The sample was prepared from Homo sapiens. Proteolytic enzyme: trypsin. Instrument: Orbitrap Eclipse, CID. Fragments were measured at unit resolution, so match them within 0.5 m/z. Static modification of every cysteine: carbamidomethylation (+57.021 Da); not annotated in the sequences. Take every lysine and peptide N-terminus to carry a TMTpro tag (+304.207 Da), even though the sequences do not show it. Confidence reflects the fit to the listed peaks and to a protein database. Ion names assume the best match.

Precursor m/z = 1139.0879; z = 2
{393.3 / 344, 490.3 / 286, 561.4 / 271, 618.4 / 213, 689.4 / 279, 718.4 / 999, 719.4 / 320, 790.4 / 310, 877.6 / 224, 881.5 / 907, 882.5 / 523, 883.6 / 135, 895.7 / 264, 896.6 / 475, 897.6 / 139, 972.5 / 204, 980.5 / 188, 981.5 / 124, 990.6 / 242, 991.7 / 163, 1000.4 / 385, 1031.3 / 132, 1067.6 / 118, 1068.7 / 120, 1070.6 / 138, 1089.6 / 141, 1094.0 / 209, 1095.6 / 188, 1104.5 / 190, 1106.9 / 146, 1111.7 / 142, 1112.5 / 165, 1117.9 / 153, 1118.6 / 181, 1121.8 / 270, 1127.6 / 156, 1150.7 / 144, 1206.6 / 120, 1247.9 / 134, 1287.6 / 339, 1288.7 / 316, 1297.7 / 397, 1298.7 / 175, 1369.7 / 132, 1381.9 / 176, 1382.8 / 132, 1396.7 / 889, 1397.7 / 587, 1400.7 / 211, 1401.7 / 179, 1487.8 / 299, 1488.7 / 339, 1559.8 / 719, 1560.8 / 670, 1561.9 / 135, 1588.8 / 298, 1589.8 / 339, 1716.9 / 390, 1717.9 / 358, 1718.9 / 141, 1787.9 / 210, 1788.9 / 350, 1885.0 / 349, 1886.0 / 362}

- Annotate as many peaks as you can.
  718.4,y6
881.5,y7
1396.7,b12
1559.8,b13
1560.8,b13 M+1
1397.7,b12 M+1
882.5,y7 M+1
1297.7,b11
1716.9,y15
1886.0,b16 M+1
1717.9,y15 M+1
1885.0,b16
393.3,y3
1488.7,y12 M+1
1589.8,y13 M+1
1287.6,y10
719.4,y6 M+1
1288.7,y10 M+1
790.4,b7
1487.8,y12
1588.8,y13
490.3,b3
689.4,b6
561.4,b4
990.6,b9
877.6,b8
618.4,b5
1400.7,y11
1787.9,y16
972.5,b9-H2O
980.5,y8
1401.7,y11 M+1
1298.7,b11 M+1
991.7,b9 M+1
1127.6,y9
1150.7,b10
981.5,y8 M+1

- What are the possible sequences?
  GGAAGATSLCFVYPLDFAR (99%)

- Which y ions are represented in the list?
  y3, y6, y7, y8, y9, y10, y11, y12, y13, y15 and y16.